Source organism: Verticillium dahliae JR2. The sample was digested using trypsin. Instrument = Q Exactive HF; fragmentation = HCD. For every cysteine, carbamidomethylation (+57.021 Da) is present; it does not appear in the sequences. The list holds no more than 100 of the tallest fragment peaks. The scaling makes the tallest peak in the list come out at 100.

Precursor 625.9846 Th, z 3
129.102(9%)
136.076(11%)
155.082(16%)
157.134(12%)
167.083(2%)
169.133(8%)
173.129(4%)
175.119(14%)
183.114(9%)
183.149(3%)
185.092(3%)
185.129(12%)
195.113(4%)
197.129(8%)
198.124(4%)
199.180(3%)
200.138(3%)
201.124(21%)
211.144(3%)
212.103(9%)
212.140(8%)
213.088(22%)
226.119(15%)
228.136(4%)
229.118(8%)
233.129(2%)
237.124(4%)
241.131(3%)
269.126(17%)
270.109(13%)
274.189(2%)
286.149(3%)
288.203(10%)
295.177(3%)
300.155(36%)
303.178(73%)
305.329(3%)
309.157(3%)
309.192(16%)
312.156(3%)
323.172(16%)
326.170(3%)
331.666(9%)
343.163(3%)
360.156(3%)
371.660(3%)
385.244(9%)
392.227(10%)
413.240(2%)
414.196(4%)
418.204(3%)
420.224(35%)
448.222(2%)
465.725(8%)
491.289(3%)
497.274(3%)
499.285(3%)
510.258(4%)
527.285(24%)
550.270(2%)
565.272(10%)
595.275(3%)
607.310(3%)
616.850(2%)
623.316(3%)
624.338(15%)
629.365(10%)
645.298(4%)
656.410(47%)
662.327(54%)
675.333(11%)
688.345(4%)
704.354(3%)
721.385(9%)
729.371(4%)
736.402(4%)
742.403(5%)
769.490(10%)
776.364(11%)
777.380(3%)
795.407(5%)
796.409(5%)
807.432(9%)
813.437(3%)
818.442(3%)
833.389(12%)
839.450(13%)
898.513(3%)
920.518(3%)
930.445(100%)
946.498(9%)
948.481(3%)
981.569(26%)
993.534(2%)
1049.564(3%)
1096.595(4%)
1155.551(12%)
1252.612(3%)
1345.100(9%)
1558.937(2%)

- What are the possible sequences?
  LADINPPPQPGNPFDQR (0.99)

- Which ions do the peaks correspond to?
  155.082 int(PG)
157.134 a2
175.119 y1
185.129 b2
195.113 int(PP)
198.124 int(PQ-CO)
200.138 int(IN-CO)
201.124 int(DI-CO)
212.103 int(NP)
226.119 int(PQ)
228.136 int(IN)
229.118 int(DI)
269.126 int(PGN)
286.149 y2-NH3
300.155 b3
303.178 y2
309.157 int(NPP)
323.172 int(PPQ)
331.666 y5++
343.163 int(DIN)
360.156 int(PFD)
385.244 a4
413.240 b4
414.196 int(ADIN)
418.204 y3
420.224 int(PPPQ)
465.725 y8++
499.285 a5
510.258 b5-NH3
527.285 b5
565.272 y4
607.310 b6-NH3
624.338 b6
645.298 y5-NH3
662.327 y5
675.333 y12++
704.354 b7-NH3
721.385 b7
776.364 y6
818.442 b8
833.389 y7
930.445 y8
946.498 b9
1155.551 y10
1252.612 y11

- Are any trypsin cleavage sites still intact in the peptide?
  None present.

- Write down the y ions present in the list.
  y1, y2, y3, y4, y5, y6, y7, y8, y10, y11 and y12.